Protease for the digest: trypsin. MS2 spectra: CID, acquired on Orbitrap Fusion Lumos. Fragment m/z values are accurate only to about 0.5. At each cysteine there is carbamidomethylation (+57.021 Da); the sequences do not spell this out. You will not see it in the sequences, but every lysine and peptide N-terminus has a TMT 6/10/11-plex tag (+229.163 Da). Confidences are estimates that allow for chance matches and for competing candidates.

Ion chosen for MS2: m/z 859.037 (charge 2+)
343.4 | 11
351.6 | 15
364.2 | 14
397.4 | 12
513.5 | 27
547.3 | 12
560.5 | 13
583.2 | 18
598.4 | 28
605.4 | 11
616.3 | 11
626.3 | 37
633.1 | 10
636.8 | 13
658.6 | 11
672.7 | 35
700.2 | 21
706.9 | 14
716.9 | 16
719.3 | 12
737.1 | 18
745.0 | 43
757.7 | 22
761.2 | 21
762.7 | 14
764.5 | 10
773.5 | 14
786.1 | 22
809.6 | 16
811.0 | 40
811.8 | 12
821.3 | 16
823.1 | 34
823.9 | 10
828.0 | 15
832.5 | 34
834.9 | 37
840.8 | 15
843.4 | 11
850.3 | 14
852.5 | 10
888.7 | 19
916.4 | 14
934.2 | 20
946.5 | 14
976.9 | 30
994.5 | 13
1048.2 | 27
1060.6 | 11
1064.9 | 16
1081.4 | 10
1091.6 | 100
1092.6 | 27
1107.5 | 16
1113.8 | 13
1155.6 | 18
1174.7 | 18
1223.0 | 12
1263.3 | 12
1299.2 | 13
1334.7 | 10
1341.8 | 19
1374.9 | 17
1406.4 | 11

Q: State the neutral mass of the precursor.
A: (m/z − 1.00728) × 2 = 1716.059 Da.

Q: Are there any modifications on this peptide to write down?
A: None.

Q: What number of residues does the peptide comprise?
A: The peptide has 12 residues.

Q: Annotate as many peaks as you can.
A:
1091.6: y8
1374.9: y11
343.4: b1
513.5: b3
626.3: b4
1341.8: b11
598.4: a4
994.5: y7 or b8
850.3: parent-H2O 2+
1092.6: y8 M+1

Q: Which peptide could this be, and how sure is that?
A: IIGIPSPSSLFK
Assignment confidence: very strong
Other contenders: none

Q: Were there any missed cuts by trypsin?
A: No.